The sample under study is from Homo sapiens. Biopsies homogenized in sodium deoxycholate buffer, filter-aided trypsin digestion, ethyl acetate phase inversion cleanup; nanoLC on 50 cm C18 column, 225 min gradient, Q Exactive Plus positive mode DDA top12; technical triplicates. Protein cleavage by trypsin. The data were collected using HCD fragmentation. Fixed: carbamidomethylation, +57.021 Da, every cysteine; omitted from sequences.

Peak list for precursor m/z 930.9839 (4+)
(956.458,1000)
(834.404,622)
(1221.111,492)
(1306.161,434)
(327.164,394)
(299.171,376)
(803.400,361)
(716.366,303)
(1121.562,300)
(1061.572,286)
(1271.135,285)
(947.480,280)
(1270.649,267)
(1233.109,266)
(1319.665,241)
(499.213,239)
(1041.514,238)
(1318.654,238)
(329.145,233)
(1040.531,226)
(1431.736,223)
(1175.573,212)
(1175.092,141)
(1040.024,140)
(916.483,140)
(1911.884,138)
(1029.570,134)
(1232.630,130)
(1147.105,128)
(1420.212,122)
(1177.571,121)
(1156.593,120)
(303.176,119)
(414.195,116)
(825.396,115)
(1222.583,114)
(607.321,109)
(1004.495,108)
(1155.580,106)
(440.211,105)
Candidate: LEIGQDLIQVAVAQYADTVRPEFYFNTHPTKR selected as M+1, probability 0.45 or LEIGQDLIQ[Deamidated]VAVAQYADTVRPEFYFNTHPTKR, probability 0.10
A deamidated peptide is hard to tell from a heavier isotope of the unmodified one.
Peak labels (best match):
(956.458,1000) [n/a]
(834.404,622) [n/a]
(1221.111,492) [y20++]
(1306.161,434) [y22++]
(327.164,394) [n/a]
(299.171,376) [n/a]
(803.400,361) [n/a]
(716.366,303) [n/a]
(1121.562,300) [y18++]
(1061.572,286) [n/a]
(1271.135,285) [n/a]
(947.480,280) [n/a]
(1270.649,267) [y21++]
(1233.109,266) [n/a]
(1319.665,241) [n/a]
(499.213,239) [n/a]
(1041.514,238) [n/a]
(1318.654,238) [n/a]
(329.145,233) [n/a]
(1040.531,226) [y17++ isotope]
(1431.736,223) [n/a]
(1175.573,212) [n/a]
(1175.092,141) [n/a]
(1040.024,140) [y17++]
(916.483,140) [n/a]
(1911.884,138) [n/a]
(1029.570,134) [n/a]
(1232.630,130) [n/a]
(1147.105,128) [n/a]
(1420.212,122) [n/a]
(1177.571,121) [n/a]
(1156.593,120) [n/a]
(303.176,119) [n/a]
(414.195,116) [n/a]
(825.396,115) [n/a]
(1222.583,114) [n/a]
(607.321,109) [n/a]
(1004.495,108) [y16++]
(1155.580,106) [n/a]
(440.211,105) [n/a]